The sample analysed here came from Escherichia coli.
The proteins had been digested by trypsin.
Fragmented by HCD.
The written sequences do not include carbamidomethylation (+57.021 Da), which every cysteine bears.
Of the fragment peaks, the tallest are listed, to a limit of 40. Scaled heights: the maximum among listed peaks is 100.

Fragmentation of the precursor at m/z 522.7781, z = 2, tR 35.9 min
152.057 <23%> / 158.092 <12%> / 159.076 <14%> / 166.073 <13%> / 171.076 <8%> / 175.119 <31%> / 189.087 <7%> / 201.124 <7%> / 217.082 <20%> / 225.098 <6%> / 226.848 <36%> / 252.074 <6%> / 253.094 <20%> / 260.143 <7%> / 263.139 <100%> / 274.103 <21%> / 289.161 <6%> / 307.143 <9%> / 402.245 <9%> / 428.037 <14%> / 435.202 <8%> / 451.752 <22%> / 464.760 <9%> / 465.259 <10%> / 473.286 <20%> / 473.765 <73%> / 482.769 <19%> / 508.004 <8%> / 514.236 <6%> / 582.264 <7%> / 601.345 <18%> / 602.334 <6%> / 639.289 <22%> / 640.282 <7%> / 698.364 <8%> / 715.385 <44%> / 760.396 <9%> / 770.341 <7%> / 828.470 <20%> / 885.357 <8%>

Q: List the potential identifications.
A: TDINQALNR
Match confidence: 99%
Alternative assignments: none

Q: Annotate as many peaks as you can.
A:
158.092 → y1-NH3
175.119 → y1
189.087 → a2
217.082 → b2
289.161 → y2
402.245 → y3
473.286 → y4
601.345 → y5
698.364 → y6-NH3
715.385 → y6
828.470 → y7

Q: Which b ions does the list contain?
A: b2.

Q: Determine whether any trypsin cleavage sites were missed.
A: None present.

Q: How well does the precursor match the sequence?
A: Referenced to the computed m/z of 522.7753, the error is +5.4 ppm.